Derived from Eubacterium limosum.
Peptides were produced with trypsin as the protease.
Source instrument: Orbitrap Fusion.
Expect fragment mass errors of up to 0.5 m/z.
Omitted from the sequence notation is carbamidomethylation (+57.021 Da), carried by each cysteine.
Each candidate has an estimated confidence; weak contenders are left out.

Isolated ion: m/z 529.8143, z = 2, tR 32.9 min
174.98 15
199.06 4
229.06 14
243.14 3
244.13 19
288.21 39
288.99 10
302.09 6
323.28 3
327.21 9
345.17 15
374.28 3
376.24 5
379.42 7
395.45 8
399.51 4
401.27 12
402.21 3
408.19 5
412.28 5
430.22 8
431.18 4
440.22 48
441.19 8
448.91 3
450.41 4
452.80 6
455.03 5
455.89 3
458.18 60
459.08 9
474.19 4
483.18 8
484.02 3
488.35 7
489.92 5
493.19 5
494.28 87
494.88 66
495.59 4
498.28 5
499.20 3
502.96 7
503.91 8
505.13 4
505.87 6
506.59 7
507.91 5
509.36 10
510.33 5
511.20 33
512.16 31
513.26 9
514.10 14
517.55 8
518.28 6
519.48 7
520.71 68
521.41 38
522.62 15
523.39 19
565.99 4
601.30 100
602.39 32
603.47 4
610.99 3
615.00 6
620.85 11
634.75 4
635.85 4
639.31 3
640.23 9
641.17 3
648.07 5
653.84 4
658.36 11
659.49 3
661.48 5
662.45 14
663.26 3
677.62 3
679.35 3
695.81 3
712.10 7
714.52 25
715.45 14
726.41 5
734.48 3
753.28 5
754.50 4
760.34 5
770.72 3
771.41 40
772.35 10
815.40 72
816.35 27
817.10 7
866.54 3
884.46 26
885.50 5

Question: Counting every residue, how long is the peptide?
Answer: Peptide length = 10 residues.

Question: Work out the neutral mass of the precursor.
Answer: 1057.614 Da, the result of (m/z minus 1.00728) times 2.

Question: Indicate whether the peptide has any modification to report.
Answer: No modification to report.

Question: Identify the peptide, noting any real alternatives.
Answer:
- SGVTLAELIR [almost certain, 99%]

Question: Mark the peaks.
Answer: 174.98 y1 | 244.13 b3 | 288.21 y2 | 327.21 b4-H2O | 345.17 b4 | 401.27 y3 | 402.21 y3 iso1 | 430.22 a5 | 440.22 b5-H2O | 441.19 b5-H2O iso1 | 458.18 b5 | 459.08 b5 iso1 | 520.71 precursor-H2O++ | 601.30 y5 | 602.39 y5 iso1 | 640.23 b7-H2O | 641.17 b7-H2O iso1 | 658.36 b7 | 659.49 b7 iso1 | 714.52 y6 | 715.45 y6 iso1 | 753.28 b8-H2O | 771.41 b8 | 772.35 b8 iso1 | 815.40 y7 | 816.35 y7 iso1 | 866.54 b9-H2O | 884.46 b9 | 885.50 b9 iso1

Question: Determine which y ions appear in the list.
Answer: y1, y2, y3, y5, y6 and y7.

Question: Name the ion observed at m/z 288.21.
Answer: The identity of the m/z 288.21 peak is y2: the last 2 residues (IR), charge 1+.

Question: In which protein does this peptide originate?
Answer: tRNA uridine 5-carboxymethylaminomethyl modification enzyme MnmG (mnmG, A0ABT5UTR6), residues 505 to 514.

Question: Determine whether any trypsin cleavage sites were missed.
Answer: No.